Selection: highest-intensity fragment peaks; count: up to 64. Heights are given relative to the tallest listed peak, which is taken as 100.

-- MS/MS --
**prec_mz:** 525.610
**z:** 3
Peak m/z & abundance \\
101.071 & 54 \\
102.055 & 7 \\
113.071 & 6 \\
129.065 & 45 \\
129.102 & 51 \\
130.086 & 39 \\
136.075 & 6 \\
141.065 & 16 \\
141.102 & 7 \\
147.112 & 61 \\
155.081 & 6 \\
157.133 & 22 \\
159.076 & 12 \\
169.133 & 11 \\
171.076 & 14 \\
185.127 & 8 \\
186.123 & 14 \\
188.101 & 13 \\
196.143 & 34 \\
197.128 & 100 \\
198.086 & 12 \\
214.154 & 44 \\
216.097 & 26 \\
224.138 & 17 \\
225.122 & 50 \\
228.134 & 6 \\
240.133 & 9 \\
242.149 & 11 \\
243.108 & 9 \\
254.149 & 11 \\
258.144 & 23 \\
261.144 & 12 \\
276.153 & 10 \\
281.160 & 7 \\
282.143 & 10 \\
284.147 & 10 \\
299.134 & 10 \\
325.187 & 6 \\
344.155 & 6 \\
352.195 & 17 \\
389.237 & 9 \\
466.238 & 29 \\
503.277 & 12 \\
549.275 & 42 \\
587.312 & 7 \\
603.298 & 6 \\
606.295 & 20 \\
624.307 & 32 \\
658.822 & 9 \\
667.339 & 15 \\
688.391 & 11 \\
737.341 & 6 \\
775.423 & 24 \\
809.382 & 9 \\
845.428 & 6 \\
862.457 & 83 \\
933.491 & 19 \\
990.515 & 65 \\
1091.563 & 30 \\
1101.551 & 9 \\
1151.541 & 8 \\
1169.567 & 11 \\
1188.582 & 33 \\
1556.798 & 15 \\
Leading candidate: QLGANTGASSK(cam)NLEK
Confidence in the match: probable, 90%
PTMs: carbamidomethylation on K11
Calculated mass: 1573.8060 Da
Explained intensity: 69%
Precursor neutral mass: 1573.808 Da
Stretches of unproven order: Q1-L2, G3-A4
Assignments: {"a(1)": 101.071, "immonium E": 102.055, "internal GA": 129.065, "y(1)-H2O": 129.102, "y(1)-NH3": 130.086, "internal TG-H2O": 141.065, "y(1)": 147.112, "internal TG": 159.076, "internal NT-CO": 188.101, "internal NT-H2O": 198.086, "a(2)": 214.154, "internal NT": 216.097, "b(2)-H2O": 224.138, "b(2)-NH3": 225.122, "internal NL": 228.134, "b(2)": 242.149, "internal GAN": 243.108, "y(2)-H2O": 258.144, "y(2)": 276.153, "b(3)-H2O": 281.160, "b(3)-NH3": 282.143, "internal GANT": 344.155, "b(4)-H2O": 352.195, "y(3)": 389.237, "b(5)-H2O": 466.238, "y(4)": 503.277, "y(11)++": 603.298, "b(7)-H2O": 624.307, "y(13)-NH3++": 658.822, "y(13)++": 667.339, "y(5)": 688.391, "y(6)": 775.423, "y(7)-NH3": 845.428, "y(7)": 862.457, "y(8)": 933.491, "y(9)": 990.515, "y(10)": 1091.563, "y(11)-NH3": 1188.582}

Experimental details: The enzyme used for digestion was trypsin. Spectra were acquired on Q Exactive. Fragments with a clear isotope pattern were recalculated as singly charged ions.